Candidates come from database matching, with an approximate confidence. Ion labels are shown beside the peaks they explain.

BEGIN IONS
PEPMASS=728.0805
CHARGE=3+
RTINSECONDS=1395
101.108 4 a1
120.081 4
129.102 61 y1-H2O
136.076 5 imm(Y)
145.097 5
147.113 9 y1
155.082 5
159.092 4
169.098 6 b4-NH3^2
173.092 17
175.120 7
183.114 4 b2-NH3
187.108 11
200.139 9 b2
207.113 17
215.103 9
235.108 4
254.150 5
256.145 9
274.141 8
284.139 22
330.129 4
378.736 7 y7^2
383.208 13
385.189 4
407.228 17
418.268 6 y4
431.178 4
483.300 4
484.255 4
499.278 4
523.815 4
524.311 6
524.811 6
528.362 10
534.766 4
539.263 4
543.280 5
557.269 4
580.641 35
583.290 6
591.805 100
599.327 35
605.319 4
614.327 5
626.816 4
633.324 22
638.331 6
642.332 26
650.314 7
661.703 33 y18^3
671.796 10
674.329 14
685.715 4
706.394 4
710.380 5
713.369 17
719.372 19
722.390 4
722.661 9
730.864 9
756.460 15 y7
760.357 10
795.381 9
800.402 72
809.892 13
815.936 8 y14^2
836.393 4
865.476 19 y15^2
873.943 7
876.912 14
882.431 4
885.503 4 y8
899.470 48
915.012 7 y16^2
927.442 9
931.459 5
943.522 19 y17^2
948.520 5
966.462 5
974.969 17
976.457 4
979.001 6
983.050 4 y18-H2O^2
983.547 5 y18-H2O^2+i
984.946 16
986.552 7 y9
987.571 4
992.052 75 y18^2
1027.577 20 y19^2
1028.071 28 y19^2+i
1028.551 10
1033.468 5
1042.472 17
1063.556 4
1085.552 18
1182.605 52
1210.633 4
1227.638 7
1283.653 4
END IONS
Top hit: KAPGVVYREPVTEPLQTGIK
ID confidence: 0.99
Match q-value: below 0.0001
Organism: Cellulophaga lytica
Neutral mass: 2181.220 Da
Apparently also in the isolation window: VDDTYESYFDKNNGKPYK (3+, m/z 728.34): b2 215.10, b3 330.13, y3 407.23, b4 431.18, y8 948.52, y9 1063.56

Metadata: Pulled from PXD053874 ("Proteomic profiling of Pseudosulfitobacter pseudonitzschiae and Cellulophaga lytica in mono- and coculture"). The study's record names Cellulophaga lytica and Pseudosulfitobacter pseudonitzschiae. Experimental condition: material: cells from agar colonies; medium: RMAR agar (1.2% agar). Digest: trypsin. Instrument and fragmentation method: Orbitrap Exploris 480, HCD.